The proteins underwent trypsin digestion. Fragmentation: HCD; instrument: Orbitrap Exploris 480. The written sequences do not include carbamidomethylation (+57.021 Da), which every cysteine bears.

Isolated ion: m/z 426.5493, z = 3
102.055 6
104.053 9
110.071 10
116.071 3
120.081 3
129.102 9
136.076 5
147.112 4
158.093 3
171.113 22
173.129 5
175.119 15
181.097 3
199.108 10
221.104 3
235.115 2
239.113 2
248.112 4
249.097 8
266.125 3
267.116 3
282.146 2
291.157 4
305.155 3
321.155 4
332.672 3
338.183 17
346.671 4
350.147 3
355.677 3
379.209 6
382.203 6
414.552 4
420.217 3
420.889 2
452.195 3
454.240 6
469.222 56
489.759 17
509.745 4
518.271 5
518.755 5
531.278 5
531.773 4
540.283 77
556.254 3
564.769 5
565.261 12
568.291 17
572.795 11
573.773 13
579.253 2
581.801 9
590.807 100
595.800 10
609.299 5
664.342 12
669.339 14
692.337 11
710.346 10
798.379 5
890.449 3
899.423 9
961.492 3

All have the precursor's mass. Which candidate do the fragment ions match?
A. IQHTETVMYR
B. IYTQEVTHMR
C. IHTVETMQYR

A: IQHTETVMYR. Matches among the b and y ions: 13 for A, 1 for B and 2 for C.

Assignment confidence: 99%
Fragment matches: [(175.119, "y1"), (338.183, "y2"), (469.222, "y3"), (235.115, "y3 2+"), (568.291, "y4"), (669.339, "y5"), (798.379, "y6"), (899.423, "y7"), (379.209, "b3"), (609.299, "b5"), (305.155, "b5 2+"), (710.346, "b6"), (355.677, "b6 2+"), (158.093, "y1-NH3"), (321.155, "y2-NH3"), (452.195, "y3-NH3"), (509.745, "y8-H2O 2+"), (573.773, "y9-H2O 2+"), (692.337, "b6-H2O"), (346.671, "b6-H2O 2+"), (102.055, "immonium E"), (104.053, "immonium M"), (110.071, "immonium H"), (136.076, "immonium Y")]